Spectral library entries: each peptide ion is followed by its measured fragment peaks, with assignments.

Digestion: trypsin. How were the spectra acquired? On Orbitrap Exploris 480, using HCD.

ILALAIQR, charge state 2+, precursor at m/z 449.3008
104.053 2
129.104 1
136.077 3
157.134 5 internal-LA-CO
160.080 1
175.120 6 y1
185.129 5 internal-LA
199.181 41 a2
227.176 23 b2
256.167 3 internal-ALA
286.153 4 y2-NH3
298.214 10 b3
303.179 2 y2
322.188 2
343.236 1
369.250 2 internal-LALA
393.199 2
399.239 2 y3-NH3
416.264 7 y3
470.273 1 y4-NH3
487.301 23 y4
535.302 1
585.364 1
600.386 24 y5
654.394 1 y6-NH3
665.330 2
671.423 100 y6
698.451 1
766.376 2
784.508 21 y7
Confidence: 0.99